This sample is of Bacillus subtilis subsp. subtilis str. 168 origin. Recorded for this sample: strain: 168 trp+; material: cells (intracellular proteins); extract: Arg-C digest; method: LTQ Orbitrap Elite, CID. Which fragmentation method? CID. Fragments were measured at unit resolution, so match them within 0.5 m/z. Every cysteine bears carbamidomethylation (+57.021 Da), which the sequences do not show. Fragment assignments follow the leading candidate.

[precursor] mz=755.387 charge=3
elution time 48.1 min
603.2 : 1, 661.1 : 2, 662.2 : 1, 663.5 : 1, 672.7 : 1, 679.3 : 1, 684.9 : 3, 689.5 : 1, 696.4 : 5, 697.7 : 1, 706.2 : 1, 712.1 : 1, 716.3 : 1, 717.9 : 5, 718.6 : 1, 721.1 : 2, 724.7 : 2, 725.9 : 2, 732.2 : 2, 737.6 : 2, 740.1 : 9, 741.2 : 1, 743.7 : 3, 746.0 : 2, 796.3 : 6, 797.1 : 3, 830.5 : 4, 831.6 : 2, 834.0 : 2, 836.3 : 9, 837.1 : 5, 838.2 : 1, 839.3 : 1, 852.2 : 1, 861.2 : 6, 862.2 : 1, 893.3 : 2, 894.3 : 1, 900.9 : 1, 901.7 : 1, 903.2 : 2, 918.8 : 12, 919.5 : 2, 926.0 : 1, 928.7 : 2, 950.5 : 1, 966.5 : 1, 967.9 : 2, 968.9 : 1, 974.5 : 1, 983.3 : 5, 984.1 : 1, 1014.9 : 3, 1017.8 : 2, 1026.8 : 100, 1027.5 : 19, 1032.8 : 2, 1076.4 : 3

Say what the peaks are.
696.4 y12++, 740.1 y13++, 830.5 y7+, 831.6 y7+ M+1, 861.2 y15++, 918.8 y16++, 983.3 y17++, 1026.8 y18++, 1076.4 y19++

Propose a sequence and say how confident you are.
LVSEDELSADYVIPAPFDKR (0.99)

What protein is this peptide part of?
Bifunctional malic/malolactic enzyme (ytsJ, O34962), residues 351 to 370.

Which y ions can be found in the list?
y7, y12, y13, y15, y16, y17, y18 and y19.

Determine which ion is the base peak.
m/z 1026.8 represents y18++, namely the last 18 residues (SEDELSADYVIPAPFDKR), charge 2+.

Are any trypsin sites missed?
1: after K19.